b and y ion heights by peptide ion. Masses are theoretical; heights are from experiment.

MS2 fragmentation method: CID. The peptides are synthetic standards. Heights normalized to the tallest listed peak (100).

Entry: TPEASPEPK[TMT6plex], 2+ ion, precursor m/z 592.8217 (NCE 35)
(199.108,4) b(2)
(328.150,6) b(3)
(350.216,6) y(4)++
(376.276,4) y(1)
(393.732,2) y(5)++
(399.187,11) b(4)
(473.328,30) y(2)
(486.219,34) b(5)
(493.771,2) y(7)++
(542.298,5) y(8)++
(583.272,38) b(6)
(602.371,2) y(3)
(699.424,100) y(4)
(712.315,6) b(7)
(786.456,32) y(5)
(857.493,13) y(6)
(986.536,3) y(7)

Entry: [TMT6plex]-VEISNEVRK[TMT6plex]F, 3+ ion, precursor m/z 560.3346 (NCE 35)
(329.239,4) b(1)
(340.226,1) y(3)++
(389.760,100) y(4)++
(454.282,1) y(5)++
(458.281,11) b(2)
(511.303,38) y(6)++
(523.344,10) y(2)
(571.365,6) b(3)
(578.830,4) b(8)++
(611.361,19) y(8)++
(658.397,6) b(4)
(675.883,12) y(9)++
(679.445,2) y(3)
(772.440,7) b(5)
(901.483,32) b(6)

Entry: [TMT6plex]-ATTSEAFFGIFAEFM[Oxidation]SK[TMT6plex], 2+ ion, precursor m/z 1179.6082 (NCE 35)
(376.276,23) y(1)
(463.308,26) y(2)
(503.303,9) b(3)
(590.335,11) b(4)
(610.343,9) y(3)
(711.370,6) y(10)++
(719.377,51) b(5)
(757.412,37) y(4)
(784.905,3) y(11)++
(790.414,66) b(6)
(820.423,11) y(12)++
(884.945,11) y(13)++
(886.454,26) y(5)
(928.461,6) y(14)++
(937.483,80) b(7)
(957.491,34) y(6)
(978.984,11) y(15)++
(1029.508,11) y(16)++
(1084.551,80) b(8)
(1104.560,89) y(7)
(1141.573,69) b(9)
(1217.644,11) y(8)
(1254.657,100) b(10)
(1274.665,63) y(9)
(1401.725,31) b(11)
(1421.734,31) y(10)
(1472.762,37) b(12)
(1568.802,37) y(11)
(1601.805,40) b(13)
(1639.839,29) y(12)
(1748.873,17) b(14)
(1768.882,9) y(13)
(1855.914,9) y(14)
(1895.909,17) b(15)
(1982.941,6) b(16)

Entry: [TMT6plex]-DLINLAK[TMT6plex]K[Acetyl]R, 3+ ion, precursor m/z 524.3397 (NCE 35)
(175.119,8) y(1)
(345.224,21) y(2)
(351.745,2) y(3)++
(387.263,6) y(4)++
(443.805,9) y(5)++
(458.281,17) b(2)
(500.827,10) y(6)++
(557.369,14) y(7)++
(571.365,14) b(3)
(613.897,100) b(7)++
(685.408,49) b(4)
(698.950,62) b(8)++
(702.482,3) y(3)
(773.519,4) y(4)
(798.492,5) b(5)
(869.529,3) b(6)
(886.604,2) y(5)
(1000.646,1) y(6)

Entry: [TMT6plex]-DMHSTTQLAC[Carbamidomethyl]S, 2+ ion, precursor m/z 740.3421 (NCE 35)
(266.081,6) y(2)
(337.118,2) y(3)
(345.197,8) b(1)
(450.202,4) y(4)
(451.716,2) b(6)++
(476.238,3) b(2)
(515.745,32) b(7)++
(572.287,69) b(8)++
(578.260,4) y(5)
(607.805,100) b(9)++
(613.297,10) b(3)
(679.308,12) y(6)
(687.821,66) b(10)++
(700.329,9) b(4)
(801.376,7) b(5)
(867.388,3) y(8)
(902.424,4) b(6)
(1004.447,2) y(9)
(1030.483,11) b(7)
(1135.487,4) y(10)
(1143.567,11) b(8)
(1214.604,16) b(9)